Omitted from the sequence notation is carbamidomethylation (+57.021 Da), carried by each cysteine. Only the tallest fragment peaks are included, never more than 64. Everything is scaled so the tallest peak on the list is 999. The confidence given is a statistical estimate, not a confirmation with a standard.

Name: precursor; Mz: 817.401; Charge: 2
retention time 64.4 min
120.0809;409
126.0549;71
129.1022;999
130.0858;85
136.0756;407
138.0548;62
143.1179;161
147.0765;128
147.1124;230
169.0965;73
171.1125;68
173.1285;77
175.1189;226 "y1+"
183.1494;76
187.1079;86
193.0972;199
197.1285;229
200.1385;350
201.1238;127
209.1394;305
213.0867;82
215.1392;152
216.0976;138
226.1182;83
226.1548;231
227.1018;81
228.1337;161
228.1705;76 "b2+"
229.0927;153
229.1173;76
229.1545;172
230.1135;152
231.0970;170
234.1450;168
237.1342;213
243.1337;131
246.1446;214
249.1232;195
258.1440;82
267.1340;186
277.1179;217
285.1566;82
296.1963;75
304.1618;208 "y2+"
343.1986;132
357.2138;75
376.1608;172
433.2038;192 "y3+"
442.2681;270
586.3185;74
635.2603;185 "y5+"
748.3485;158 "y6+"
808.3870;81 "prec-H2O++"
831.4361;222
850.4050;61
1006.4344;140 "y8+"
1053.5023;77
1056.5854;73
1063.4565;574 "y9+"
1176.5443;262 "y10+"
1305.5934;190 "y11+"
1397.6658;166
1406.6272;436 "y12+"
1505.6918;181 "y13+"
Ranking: {"KVTELGEELSDEER": "99%"}
PTMs: none
Theoretical neutral mass: 1632.7843 Da
Intensity explained: 25%
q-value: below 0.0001
Organism: Danio rerio

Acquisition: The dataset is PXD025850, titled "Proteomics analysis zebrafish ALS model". Sample source (organism): Danio rerio. Sample conditions: material: whole larvae; time: 6 days post fertilization. Digested with trypsin. Acquisition instrument: Q Exactive.